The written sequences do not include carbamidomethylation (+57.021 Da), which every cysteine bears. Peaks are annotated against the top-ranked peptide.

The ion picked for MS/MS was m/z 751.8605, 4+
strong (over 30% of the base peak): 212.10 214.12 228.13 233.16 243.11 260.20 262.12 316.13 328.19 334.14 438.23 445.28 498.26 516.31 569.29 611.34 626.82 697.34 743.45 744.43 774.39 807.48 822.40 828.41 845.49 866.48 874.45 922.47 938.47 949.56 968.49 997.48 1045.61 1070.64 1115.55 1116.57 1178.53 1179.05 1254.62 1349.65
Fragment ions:
1115.55  y10
968.49  y9
569.29  y5
697.34  y6
262.12  b3
626.82  y11 2+
438.23  y4
Call: GFGFIKPDDGEEELFAHFSAIQMSGFK
Conf.: 90%
Runners-up: nothing close
Mods: none
Formula: C139H198N32O41S
Precursor error: +0.5 ppm
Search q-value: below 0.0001
Protein: Cold shock-like protein CspA (cspE, Q1LJA9)
Measured neutral mass: 3003.413 Da

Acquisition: Biological source: Cupriavidus metallidurans CH34. Recorded for this sample: medium: Tris-buffered mineral salt medium with sodium gluconate. Enzyme: trypsin. Setup: Orbitrap Exploris 480, HCD.